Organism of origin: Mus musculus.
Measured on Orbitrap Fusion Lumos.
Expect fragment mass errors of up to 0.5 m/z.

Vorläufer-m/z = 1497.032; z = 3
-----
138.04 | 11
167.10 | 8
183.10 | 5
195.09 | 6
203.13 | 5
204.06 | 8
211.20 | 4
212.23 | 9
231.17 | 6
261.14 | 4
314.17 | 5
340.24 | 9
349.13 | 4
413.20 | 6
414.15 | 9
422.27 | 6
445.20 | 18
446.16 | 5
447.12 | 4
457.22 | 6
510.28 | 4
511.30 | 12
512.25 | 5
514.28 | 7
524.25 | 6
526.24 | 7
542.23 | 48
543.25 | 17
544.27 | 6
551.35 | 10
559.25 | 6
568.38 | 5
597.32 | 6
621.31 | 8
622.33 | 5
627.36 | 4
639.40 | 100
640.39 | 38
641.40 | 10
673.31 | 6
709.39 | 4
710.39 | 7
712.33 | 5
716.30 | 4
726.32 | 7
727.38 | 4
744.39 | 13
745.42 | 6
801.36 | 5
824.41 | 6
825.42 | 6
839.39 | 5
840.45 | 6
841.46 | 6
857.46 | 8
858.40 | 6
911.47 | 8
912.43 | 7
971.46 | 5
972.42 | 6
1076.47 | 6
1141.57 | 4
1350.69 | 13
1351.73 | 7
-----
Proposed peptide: unassigned